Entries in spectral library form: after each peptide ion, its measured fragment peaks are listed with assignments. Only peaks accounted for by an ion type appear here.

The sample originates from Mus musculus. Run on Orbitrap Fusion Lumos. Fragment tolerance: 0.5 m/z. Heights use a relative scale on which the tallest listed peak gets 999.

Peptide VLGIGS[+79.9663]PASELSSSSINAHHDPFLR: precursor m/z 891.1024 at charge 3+
175.17 <172> (y1)
185.09 <277> (a2)
213.15 <257> (b2)
270.17 <381> (b3)
355.23 <113> (a4)
418.21 <69> (y3-NH3)
461.34 <116> (y7++)
515.23 <70> (y4-NH3)
532.34 <999> (y4)
533.24 <302> (y4 isotope)
647.36 <130> (y5)
784.38 <294> (y6)
785.43 <106> (y6 isotope)
921.47 <114> (y7)
922.48 <85> (y7 isotope)
949.38 <147> (y17++)
984.70 <94> (y18++)
992.56 <98> (y8)
1106.55 <131> (y9)
Confidence in the match: 98%

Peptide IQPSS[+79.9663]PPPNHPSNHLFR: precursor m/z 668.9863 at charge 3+
175.12 <184> (y1)
225.12 <151> (b2-NH3)
242.18 <203> (b2)
418.21 <80> (y3-NH3)
435.88 <203> (y7++)
588.94 <105> (y15+++)
610.00 <246> (y10++)
649.59 <112> (y11-H2O++)
658.56 <999> (y11++)
698.06 <152> (y12-H2O++)
707.16 <870> (y12++)
741.59 <708> (y13-H3PO4++)
870.48 <558> (y7)
871.49 <263> (y7 isotope)
1007.52 <102> (y8)
1218.66 <248> (y10)
1219.64 <187> (y10 isotope)
1315.71 <129> (y11)
1316.73 <100> (y11 isotope)
Confidence in the match: 90%
Lower-ranked matches: IQPS[+79.9663]SPPPNHPSNHLFR, 10%